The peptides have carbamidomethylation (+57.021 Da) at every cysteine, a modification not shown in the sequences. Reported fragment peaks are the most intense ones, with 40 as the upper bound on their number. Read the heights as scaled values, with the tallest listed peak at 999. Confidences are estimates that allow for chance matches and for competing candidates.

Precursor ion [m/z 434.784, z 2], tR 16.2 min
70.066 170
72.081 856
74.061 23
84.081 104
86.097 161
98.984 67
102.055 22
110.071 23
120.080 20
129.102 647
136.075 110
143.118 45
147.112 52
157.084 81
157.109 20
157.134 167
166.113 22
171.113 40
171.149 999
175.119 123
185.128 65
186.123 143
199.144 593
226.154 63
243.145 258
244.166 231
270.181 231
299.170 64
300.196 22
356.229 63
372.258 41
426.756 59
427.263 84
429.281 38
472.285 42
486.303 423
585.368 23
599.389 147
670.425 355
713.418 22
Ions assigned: 171.149 -> a2 | 72.081 -> imm(V) | 129.102 -> y1-H2O | 199.144 -> b2 | 486.303 -> y5 | 670.425 -> y7 | 243.145 -> internal GGK | 270.181 -> b3 | 244.166 -> y2 | 70.066 -> imm(P) | 157.134 -> internal AI-CO | 86.097 -> imm(L/I) | 599.389 -> y6 | 186.123 -> internal GK | 84.081 -> imm(K-NH3) | 185.128 -> internal AI | 299.170 -> internal AIGG | 226.154 -> y2-H2O | 356.229 -> internal IGGK | 147.112 -> y1 | 143.118 -> internal VA-CO | 372.258 -> y3 | 171.113 -> internal VA | 429.281 -> y4 | 300.196 -> y6++
First choice: VVAIGGKPK (confidence 0.99)
Modifications: none
Formula: C40H73N11O10
Theoretical neutral mass: 867.5542 Da
Intensity explained: 89%
Backbone bonds with an ion: 7 of 8
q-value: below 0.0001
Neutral mass: 867.553 Da
Stretches of unproven order: none

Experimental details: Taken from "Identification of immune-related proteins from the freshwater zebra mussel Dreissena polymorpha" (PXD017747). Material from Dreissena polymorpha was analysed. The proteins were cleaved with trypsin. What were the spectra measured on? Q Exactive HF.